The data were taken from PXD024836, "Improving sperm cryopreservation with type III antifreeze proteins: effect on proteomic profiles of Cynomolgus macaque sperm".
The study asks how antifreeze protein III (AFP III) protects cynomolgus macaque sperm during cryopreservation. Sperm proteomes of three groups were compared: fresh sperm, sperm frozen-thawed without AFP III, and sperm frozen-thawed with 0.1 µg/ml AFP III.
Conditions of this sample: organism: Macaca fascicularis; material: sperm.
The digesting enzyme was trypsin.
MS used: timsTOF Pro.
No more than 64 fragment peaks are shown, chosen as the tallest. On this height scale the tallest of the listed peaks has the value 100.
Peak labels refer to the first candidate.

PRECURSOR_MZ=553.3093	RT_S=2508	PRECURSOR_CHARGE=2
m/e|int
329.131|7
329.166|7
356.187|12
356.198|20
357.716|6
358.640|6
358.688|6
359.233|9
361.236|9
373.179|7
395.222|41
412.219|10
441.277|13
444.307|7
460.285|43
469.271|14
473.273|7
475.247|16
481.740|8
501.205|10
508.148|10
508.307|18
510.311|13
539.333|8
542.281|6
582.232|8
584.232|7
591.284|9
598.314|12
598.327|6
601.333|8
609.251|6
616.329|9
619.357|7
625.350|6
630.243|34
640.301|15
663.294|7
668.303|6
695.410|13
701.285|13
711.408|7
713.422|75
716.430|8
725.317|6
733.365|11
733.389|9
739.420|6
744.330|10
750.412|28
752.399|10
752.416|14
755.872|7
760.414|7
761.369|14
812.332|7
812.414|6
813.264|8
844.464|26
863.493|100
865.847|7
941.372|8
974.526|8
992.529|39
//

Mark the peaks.
y3 = 395.222 | y4 = 508.307 | y6 = 750.412 | y7 = 863.493 | y8 = 992.529 | b5 = 598.314 | b6 = 711.408 | y6-17 = 733.389 | y8-18 = 974.526 | int. INQ = 356.187 | int. INQI = 469.271

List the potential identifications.
IEINQIFTK
Estimated confidence: very strong, 98%

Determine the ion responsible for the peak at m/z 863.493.
That's y7 at m/z 863.493, in other words the last 7 residues (INQIFTK), charge 1+.

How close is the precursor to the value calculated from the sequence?
The theoretical m/z is 553.3162, which gives an error of -12.5 ppm.